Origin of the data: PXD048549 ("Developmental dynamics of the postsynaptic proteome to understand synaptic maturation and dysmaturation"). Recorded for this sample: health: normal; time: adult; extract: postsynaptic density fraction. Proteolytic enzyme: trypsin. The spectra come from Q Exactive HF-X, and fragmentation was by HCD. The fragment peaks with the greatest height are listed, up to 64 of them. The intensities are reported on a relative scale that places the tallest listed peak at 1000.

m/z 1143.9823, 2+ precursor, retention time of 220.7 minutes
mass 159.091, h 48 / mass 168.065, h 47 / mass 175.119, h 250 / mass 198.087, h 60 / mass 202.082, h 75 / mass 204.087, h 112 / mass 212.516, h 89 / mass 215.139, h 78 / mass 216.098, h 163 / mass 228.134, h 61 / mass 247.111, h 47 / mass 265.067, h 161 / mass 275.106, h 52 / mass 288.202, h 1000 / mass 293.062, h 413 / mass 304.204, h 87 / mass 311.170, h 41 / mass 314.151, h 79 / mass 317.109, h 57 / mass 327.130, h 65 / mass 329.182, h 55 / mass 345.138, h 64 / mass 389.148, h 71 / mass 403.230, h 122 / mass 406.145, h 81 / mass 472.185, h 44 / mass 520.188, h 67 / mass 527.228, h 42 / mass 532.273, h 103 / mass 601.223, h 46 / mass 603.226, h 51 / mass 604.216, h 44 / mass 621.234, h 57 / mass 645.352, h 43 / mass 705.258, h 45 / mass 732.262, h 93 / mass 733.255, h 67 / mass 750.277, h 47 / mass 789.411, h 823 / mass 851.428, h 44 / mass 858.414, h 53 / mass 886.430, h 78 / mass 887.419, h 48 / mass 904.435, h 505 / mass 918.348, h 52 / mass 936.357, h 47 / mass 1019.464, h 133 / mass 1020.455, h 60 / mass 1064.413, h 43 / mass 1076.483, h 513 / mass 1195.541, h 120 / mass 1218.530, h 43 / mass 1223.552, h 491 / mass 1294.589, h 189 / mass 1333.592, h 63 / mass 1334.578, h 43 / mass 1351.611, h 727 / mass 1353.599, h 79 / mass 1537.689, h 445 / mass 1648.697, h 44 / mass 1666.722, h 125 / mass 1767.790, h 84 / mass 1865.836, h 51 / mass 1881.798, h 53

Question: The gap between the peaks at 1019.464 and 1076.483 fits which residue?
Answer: Observed 57.019, residue mass 57.021, matched to glycine (G).

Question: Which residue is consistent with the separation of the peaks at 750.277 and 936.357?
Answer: For a gap of 186.080, the match is tryptophan (W), with residue mass 186.079.

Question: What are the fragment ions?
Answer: 159.091: Imm-W, 175.119: y1, 198.087: int(NT-18), 216.098: int(NT), 228.134: int(IN), 247.111: int(C(+58.01)I-28), 265.067: a2, 275.106: int(C(+58.01)I), 288.202: y2, 293.062: b2, 311.170: int(INT-18), 327.130: int(NTE-18), 329.182: int(INT), 345.138: int(NTE), 389.148: int(C(+58.01)IN), 403.230: y3, 406.145: b3, 520.188: b4, 532.273: y4, 603.226: b5-18, 604.216: b5-17, 621.234: b5, 645.352: y5, 732.262: b6-18, 733.255: b6-17, 750.277: b6, 789.411: y7, 886.430: y8-18, 904.435: y8, 918.348: b7-18, 936.357: b7, 1019.464: y9, 1064.413: b9, 1076.483: y10, 1223.552: y11, 1294.589: y12, 1333.592: y13-18, 1334.578: y13-17, 1351.611: y13, 1537.689: y14, 1666.722: y15, 1767.790: y16

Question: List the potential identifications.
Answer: MC(+58.01)INTEWGAFGDDGSLEDIR
Confidence: 99%